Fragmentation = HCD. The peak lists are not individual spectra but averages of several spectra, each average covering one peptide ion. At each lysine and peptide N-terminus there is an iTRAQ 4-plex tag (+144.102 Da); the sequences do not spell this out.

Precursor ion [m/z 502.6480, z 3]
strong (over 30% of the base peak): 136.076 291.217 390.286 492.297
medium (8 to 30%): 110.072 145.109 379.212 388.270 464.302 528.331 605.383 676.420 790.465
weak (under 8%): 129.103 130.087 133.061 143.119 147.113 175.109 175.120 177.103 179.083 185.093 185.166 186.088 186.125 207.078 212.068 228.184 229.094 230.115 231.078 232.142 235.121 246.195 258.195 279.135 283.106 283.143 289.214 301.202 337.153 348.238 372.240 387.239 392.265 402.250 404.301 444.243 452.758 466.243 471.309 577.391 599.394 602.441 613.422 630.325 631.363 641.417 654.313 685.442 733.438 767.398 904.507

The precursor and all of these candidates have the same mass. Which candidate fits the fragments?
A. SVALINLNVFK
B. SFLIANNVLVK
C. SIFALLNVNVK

B; SFLIANNVLVK.

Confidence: 99%
Peaks accounted for: 145.109 (cleaved tag), 186.088 (internal AN), 229.094 (internal NN), 232.142 (b1), 291.217 (y1), 379.212 (b2), 390.286 (y2), 464.302 (a3), 492.297 (b3), 577.391 (a4), 602.441 (y4), 605.383 (b4), 676.420 (b5), 790.465 (b6), 904.507 (b7)